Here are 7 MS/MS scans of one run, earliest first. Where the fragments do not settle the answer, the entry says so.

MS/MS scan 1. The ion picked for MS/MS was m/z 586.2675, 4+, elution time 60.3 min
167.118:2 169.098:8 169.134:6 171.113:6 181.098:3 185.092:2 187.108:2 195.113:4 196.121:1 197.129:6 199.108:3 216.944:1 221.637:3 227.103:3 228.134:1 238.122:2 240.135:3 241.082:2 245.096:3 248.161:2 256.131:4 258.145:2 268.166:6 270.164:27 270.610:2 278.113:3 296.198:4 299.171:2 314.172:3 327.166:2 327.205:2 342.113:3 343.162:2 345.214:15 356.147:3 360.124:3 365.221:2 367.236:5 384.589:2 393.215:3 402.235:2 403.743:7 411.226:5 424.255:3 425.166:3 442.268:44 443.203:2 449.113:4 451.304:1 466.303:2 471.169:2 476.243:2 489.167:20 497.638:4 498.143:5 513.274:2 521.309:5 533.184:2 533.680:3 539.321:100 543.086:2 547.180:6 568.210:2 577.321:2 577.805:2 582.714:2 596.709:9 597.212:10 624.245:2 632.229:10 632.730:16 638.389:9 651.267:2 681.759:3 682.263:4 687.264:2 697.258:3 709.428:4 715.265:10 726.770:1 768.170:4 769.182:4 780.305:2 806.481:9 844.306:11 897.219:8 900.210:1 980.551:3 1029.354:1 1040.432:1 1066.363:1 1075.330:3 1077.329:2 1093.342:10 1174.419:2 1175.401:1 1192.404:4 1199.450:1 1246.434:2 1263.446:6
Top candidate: M(+15.99)PDEPEEPVVAVSSPAVPPPTK with an iron(III) ion in place of three protons (+52.911 Da) (unlocalised) [fairly confident]
Taxon: Homo sapiens
Peak identities: 539.32 y(5), 442.27 y(4), 270.16 y(5)²⁺, 489.17 b(4), 345.21 y(3), 715.27 b(6), 1093.34 b(9), 638.39 y(6), 806.48 y(8), 897.22 b(7), 169.10 int. PA, 403.74 y(8)²⁺, 171.11 int. VA, 1263.45 b(11), 268.17 int. PAV, 197.13 int. PV, 169.13 int. PV-CO, 367.24 int. PVVA, 521.31 y(5)-H2O, 1192.40 b(10), 709.43 y(7), 195.11 int. PP, 256.13 int. SPA, 296.20 int. PVV, 240.14 int. AVS-H2O, 1075.33 b(9)-H2O, 697.26 b(6)-H2O, 342.11 b(3)-H2O, 199.11 int. PT, 425.17 b(4)-CH4SO, 245.10 b(2), 980.55 y(10), 424.26 y(4)-H2O, 181.10 b(2)-CH4SO, 360.12 b(3), 221.64 y(4)²⁺, 356.15 int. EPE, 393.22 int. PPPT, 227.10 int. EP, 466.30 int. PVVAV, 568.21 b(5)-H2O, 238.12 int. SPA-H2O, 185.09 int. SP, 258.15 int. AVS, 187.11 int. VS, 651.27 b(6)-CH4SO, 327.21 y(3)-H2O, 343.16 int. SSPA, 248.16 y(2), 167.12 int. PP-CO, 365.22 int. PAVP, 687.26 a(6), 1199.45 b(11)-CH4SO

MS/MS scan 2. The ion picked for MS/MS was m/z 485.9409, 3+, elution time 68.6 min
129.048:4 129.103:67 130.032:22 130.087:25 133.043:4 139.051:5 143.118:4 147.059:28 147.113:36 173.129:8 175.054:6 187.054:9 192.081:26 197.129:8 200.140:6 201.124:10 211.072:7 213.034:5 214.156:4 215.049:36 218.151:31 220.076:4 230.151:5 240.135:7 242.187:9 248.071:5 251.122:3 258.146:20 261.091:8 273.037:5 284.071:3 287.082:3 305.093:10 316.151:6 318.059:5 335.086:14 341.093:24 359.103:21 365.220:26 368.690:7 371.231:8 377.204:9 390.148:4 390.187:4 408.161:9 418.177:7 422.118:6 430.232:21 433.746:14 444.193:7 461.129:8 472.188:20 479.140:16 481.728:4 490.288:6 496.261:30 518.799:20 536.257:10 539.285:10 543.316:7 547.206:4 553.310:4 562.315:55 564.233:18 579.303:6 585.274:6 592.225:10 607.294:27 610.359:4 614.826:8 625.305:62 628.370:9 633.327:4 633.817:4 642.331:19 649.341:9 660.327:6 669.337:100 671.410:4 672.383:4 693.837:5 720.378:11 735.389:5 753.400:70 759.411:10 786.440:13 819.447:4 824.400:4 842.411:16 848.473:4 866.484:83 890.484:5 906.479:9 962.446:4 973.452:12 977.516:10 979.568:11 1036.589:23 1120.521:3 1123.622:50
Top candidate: QLSLDIN(+0.98)KLPGEK [confident]
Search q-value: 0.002
Peak identities: 129.10 y(1)-H2O, 562.32 b(10)²⁺, 1123.62 b(10), 147.11 y(1), 130.09 y(1)-NH3, 430.23 y(4), 258.15 y(2)-H2O, 786.44 y(7), 539.29 b(5)-H2O, 543.32 y(5), 316.15 y(3)-NH3, 671.41 y(6), 214.16 a(2), 553.31 b(10)-H2O²⁺

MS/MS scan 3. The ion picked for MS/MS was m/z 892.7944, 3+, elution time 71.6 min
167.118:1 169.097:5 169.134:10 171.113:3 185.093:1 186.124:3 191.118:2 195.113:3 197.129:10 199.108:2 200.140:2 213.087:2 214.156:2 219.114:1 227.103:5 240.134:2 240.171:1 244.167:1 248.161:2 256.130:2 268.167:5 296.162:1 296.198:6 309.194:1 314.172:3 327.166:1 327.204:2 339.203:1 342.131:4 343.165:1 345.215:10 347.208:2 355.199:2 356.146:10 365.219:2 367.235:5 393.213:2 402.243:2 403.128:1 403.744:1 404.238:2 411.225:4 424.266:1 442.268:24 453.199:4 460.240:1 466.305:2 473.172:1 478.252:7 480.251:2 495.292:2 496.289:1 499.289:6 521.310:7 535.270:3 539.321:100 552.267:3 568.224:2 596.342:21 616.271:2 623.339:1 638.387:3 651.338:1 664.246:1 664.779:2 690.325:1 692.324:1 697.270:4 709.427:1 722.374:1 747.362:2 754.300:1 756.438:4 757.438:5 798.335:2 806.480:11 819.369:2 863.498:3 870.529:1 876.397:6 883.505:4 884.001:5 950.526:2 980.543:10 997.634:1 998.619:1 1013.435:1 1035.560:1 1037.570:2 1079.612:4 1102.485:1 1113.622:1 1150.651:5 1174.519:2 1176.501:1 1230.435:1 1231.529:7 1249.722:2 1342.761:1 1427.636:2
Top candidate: FAKMPDE(+57.02)PEEPVVAVSSPAVPPPTK [doubtful]; alternatively FAKMPD(+57.02)EPEEPVVAVSSPAVPPPTK [doubtful]; alternatively FAKMPDEPE(+57.02)EPVVAVSSPAVPPPTK [doubtful]
Peak identities, taking the likeliest candidate: 539.32 y(5), 442.27 y(4), 806.48 y(8), 980.54 y(10), 356.15 int. PEE, 345.22 y(3), 169.13 int. PV-CO, 197.13 int. PV, 478.25 b(4), 1231.53 b(10), 521.31 y(5)-H2O, 296.20 int. PVV, 876.40 b(7), 1150.65 y(12), 169.10 int. PA, 367.24 int. PVVA, 227.10 int. PE, 268.17 int. PAV, 1079.61 y(11), 453.20 int. PEEP, 171.11 int. VA, 195.11 int. PP, 638.39 y(6), 552.27 int. PEEPV, 1249.72 y(13), 256.13 int. SPA, 199.11 int. PT, 200.14 int. AK, 347.21 b(3), 213.09 int. PD, 616.27 b(10)²⁺, 393.21 int. PPPT, 327.20 y(3)-H2O, 191.12 a(2), 466.31 int. PVVAV, 248.16 y(2), 365.22 int. PAVP, 355.20 int. SPAV, 1102.49 b(9), 343.17 int. SSPA, 651.34 int. PEEPVV, 403.74 y(8)²⁺, 690.33 b(6), 460.24 b(4)-H2O, 185.09 int. SP, 219.11 b(2), 167.12 int. PP-CO, 296.16 int. PPT, 709.43 y(7)

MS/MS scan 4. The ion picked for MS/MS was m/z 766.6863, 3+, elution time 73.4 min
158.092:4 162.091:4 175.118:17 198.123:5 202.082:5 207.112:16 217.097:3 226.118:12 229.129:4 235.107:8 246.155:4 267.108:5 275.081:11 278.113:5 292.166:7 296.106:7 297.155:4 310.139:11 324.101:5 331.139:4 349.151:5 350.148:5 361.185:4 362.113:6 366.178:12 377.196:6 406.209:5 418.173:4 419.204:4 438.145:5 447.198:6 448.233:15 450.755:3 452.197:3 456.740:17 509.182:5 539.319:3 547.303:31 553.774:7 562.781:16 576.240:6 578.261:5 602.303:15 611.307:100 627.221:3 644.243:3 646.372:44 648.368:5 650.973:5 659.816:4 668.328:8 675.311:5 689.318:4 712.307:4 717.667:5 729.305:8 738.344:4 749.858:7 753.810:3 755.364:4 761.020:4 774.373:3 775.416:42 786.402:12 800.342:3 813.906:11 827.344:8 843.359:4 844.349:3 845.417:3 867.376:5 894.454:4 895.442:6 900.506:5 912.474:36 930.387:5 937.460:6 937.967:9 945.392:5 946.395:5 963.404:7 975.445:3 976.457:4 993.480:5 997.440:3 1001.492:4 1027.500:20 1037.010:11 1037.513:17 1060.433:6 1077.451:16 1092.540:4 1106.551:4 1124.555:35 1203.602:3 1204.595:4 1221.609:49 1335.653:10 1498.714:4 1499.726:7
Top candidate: FSNC(+57.02)YKYNPPDHEVVAMAR [confident]
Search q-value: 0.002
Peak identities: 611.31 y(11)²⁺, 1221.61 y(11), 646.37 y(6), 775.42 y(7), 912.47 y(8), 1124.56 y(10), 547.30 y(5), 1027.50 y(9), 175.12 y(1), 456.74 y(8)²⁺, 207.11 a(2), 562.78 y(10)²⁺, 1077.45 b(8), 602.30 y(11)-H2O²⁺, 448.23 y(4), 366.18 int. HEV, 310.14 int. PPD, 813.91 y(14)²⁺, 275.08 int. NC(+57.02), 1335.65 y(12), 235.11 b(2), 668.33 y(12)²⁺, 296.11 int. C(+57.02)Y-CO, 963.40 b(7), 1499.73 y(13) iso1, 749.86 y(13)²⁺, 553.77 y(10)-H2O²⁺, 292.17 int. YK, 576.24 int. PPDHE, 377.20 y(3), 895.44 y(15)²⁺, 362.11 int. SNC(+57.02), 447.20 int. PPDH, 267.11 int. HE, 349.15 b(3), 324.10 int. C(+57.02)Y, 946.40 b(7)-H2O iso1, 675.31 int. PPDHEV, 278.11 int. YN, 945.39 b(7)-H2O, 578.26 int. PDHEV, 406.21 int. KYN, 350.15 int. PDH, 438.15 int. NC(+57.02)Y, 867.38 b(14)-H2O²⁺, 509.18 b(4), 202.08 int. SN, 717.67 y(18)³⁺, 1498.71 y(13), 331.14 b(3)-H2O, 229.13 y(2)-NH3, 1106.55 y(10)-H2O, 659.82 y(12)-NH3²⁺, 761.02 p-NH3³⁺, 158.09 y(1)-NH3, 246.16 y(2), 894.45 y(8)-H2O, 1204.60 y(11)-H2O iso1, 1203.60 y(11)-H2O, 452.20 int. C(+57.02)YK, 217.10 b(2)-H2O, 800.34 b(6), 753.81 b(12)-NH3²⁺, 975.45 y(16)²⁺

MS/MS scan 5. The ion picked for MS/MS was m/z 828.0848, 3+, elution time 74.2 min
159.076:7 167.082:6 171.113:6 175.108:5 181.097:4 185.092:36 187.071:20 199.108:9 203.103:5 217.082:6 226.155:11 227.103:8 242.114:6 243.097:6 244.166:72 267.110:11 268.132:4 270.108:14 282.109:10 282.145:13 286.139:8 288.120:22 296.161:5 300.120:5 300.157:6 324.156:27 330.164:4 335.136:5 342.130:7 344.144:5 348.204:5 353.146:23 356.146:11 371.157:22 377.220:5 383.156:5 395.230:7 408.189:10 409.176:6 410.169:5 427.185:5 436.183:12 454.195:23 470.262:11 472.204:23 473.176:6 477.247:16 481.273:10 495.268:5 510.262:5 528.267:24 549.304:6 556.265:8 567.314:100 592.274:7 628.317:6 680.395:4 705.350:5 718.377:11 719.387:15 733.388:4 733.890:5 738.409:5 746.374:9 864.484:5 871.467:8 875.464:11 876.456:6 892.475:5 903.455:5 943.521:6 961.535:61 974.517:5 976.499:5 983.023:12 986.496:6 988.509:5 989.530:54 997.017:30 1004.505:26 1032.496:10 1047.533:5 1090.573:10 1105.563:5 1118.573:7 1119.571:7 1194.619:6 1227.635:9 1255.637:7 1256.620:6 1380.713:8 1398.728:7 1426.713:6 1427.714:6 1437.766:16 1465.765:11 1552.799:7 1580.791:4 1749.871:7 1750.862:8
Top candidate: ADTTTPTT(+27.99)IDPIHEPPSLPPEPK [tentative]; alternatively ADTTTPT(+27.99)TIDPIHEPPSLPPEPK [tentative]; alternatively ADTTTPTTIDPIHEPPS(+27.99)LPPEPK [doubtful]
Taxon: Homo sapiens
Peak identities, taking the likeliest candidate: 567.31 y(5), 244.17 y(2), 961.54 y(9), 185.09 int. PS, 997.02 y(18)²⁺, 324.16 int. EPP, 472.20 b(5)-H2O, 371.16 b(4)-H2O, 288.12 b(3), 187.07 b(2), 477.25 int. PIHE, 1437.77 y(13), 719.39 y(13)²⁺, 270.11 b(3)-H2O, 282.15 int. PPS, 470.26 y(4), 267.11 int. HE, 226.16 y(2)-H2O, 1090.57 y(10), 481.27 y(9)²⁺, 1227.64 y(11), 199.11 int. TP, 227.10 int. EP, 556.27 int. PTT(+27.99)ID, 395.23 int. PPSL, 159.08 a(2), 1552.80 y(14), 943.52 y(9)-H2O, 217.08 int. DT, 549.30 y(5)-H2O, 167.08 int. PS-H2O, 171.11 int. TP-CO, 300.16 int. TTP, 203.10 int. TT, 1047.53 y(19)²⁺, 348.20 int. PIH, 864.48 y(8), 175.11 int. TT-CO, 988.51 y(18)-NH3²⁺, 680.40 y(6), 181.10 int. TP-H2O

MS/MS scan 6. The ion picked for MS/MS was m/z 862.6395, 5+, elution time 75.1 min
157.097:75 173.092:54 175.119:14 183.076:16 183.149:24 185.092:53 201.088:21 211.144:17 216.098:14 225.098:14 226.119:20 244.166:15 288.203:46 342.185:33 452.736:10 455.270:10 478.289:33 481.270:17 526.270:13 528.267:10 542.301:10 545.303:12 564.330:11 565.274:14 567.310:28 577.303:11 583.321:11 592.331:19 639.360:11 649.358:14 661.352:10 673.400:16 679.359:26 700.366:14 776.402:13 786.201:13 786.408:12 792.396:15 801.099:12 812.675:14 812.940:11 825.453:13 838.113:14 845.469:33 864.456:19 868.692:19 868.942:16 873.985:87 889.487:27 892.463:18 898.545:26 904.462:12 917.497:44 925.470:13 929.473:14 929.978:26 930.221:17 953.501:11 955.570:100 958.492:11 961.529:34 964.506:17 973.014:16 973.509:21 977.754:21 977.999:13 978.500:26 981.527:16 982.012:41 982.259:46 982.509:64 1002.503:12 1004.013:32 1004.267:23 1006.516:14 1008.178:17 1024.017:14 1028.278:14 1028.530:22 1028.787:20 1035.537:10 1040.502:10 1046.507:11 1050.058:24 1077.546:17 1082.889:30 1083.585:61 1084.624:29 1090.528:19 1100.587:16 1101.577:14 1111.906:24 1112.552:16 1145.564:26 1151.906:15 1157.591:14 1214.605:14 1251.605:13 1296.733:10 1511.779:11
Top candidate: EAPSPLMIHSPQMSQFQSLTHQSPPQQNVQPK(+57.02)KQELR [tentative]
Peak identities: 955.57 y(7), 873.99 y(14)²⁺, 173.09 a(2), 288.20 y(2), 917.50 y(15)²⁺, 478.29 y(7)²⁺, 342.19 int. PLM, 1082.89 y(27)³⁺, 679.36 int. PLMIHS, 1111.91 y(28)³⁺, 1050.06 y(17)²⁺, 201.09 b(2), 973.51 y(16)-NH3²⁺ iso1, 592.33 int. PLMIH, 892.46 y(22)³⁺, 981.53 y(16)²⁺, 973.01 y(16)-NH3²⁺, 1100.59 y(18)²⁺, 673.40 y(5), 183.08 b(2)-H2O, 1157.59 y(29)³⁺, 175.12 y(1), 700.37 y(17)³⁺, 565.27 int. PPQQN, 825.45 y(13)²⁺, 526.27 int. PSPLM, 545.30 y(4), 958.49 b(9)-H2O, 577.30 b(6)-H2O, 1046.51 b(19)-H2O²⁺, 455.27 int. PLMI, 1296.73 y(10)

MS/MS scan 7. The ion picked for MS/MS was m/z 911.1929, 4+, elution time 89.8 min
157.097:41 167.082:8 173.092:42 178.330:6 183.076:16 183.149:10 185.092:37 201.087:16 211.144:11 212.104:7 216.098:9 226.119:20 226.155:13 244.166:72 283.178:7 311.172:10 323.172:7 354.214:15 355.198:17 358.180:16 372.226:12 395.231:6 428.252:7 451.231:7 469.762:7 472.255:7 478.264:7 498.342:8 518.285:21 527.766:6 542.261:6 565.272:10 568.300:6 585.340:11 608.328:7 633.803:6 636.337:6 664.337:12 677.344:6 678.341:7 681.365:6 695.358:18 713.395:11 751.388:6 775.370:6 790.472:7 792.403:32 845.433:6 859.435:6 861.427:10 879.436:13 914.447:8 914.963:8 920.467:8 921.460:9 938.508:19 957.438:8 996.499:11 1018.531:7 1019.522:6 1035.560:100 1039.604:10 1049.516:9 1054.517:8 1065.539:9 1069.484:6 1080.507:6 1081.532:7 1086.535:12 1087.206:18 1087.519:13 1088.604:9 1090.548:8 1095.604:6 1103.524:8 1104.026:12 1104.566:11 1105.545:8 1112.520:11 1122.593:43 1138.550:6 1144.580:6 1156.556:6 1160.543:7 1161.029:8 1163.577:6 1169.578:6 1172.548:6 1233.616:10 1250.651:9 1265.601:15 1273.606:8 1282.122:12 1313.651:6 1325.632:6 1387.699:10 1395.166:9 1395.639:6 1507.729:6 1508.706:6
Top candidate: EAPSPLM(+15.99)IHSPQMSQFQS(+27.99)LTHQSPPQQNVQPK [tentative]; alternatively EAPSPLM(+15.99)IHSPQMSQFQSLT(+27.99)HQSPPQQNVQPK [doubtful]; alternatively EAPSPLM(+15.99)IHSPQMS(+27.99)QFQSLTHQSPPQQNVQPK [doubtful]
Taxon: Homo sapiens
Peak identities, taking the likeliest candidate: 1035.56 y(9), 244.17 y(2), 1122.59 y(10), 173.09 a(2), 157.10 int. PS-CO, 185.09 int. PS, 518.29 y(9)²⁺, 226.12 int. PQ, 938.51 y(8), 695.36 int. PLM(+15.99)IHS, 355.20 y(3)-NH3, 183.08 b(2)-H2O, 201.09 b(2), 358.18 int. PLM(+15.99), 354.21 y(3)-H2O, 226.16 y(2)-H2O, 372.23 y(3), 1282.12 y(22)²⁺, 1086.54 y(28)³⁺, 585.34 y(5), 1104.57 y(10)-H2O, 713.40 y(6), 211.14 int. PL, 996.50 y(17)²⁺, 183.15 int. PL-CO, 565.27 int. PPQQN, 1233.62 y(21)²⁺, 1387.70 y(12), 216.10 int. SQ, 1250.65 y(11), 1273.61 y(22)-NH3²⁺, 914.45 y(16)-NH3²⁺, 167.08 int. PS-H2O, 608.33 int. PLM(+15.99)IH, 451.23 int. PPQQ, 1018.53 y(9)-NH3, 1160.54 y(20)-H2O²⁺, 323.17 int. PPQ, 469.76 y(8)²⁺, 1325.63 y(23)²⁺, 395.23 int. PSPL, 1169.58 y(20)²⁺, 568.30 y(5)-NH3

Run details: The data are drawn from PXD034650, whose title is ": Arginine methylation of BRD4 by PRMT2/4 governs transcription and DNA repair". The specimen is from Homo sapiens. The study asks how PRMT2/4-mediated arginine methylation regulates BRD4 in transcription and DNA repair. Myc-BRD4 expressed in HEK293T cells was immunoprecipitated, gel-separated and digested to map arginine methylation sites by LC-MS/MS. Recorded for this sample: strain: HEK293T; material: Myc-BRD4 immunoprecipitate gel band; genotype: overexpression of Myc-BRD4. Peptides were generated by digestion with trypsin. For these measurements the instrument was Orbitrap Fusion Lumos and fragmentation was done by HCD.